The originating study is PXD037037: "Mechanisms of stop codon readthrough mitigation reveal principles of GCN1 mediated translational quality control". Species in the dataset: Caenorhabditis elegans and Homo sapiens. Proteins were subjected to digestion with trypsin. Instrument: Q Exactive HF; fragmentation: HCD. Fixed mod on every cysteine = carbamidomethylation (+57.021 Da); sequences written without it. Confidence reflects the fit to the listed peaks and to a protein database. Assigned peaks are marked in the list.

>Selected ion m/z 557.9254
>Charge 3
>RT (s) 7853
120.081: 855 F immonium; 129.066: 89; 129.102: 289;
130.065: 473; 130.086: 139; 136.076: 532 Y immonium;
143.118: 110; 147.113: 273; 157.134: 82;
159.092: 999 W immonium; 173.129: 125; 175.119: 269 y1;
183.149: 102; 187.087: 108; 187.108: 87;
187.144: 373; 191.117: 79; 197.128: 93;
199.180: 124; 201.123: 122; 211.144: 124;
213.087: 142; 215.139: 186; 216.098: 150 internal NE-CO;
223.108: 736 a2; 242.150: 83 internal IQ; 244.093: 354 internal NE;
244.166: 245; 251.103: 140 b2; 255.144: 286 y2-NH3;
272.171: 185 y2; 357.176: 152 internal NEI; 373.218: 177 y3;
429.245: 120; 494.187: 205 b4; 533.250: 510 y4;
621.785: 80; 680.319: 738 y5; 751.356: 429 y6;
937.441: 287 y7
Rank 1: SYNEIQWAFCTPR [99%]
Modified residues: only the fixed ones
Molecular formula: C75H106N20O22S
Error: +1.9 ppm
Share of listed intensity explained: 67%
Bonds covered: 9 of 12
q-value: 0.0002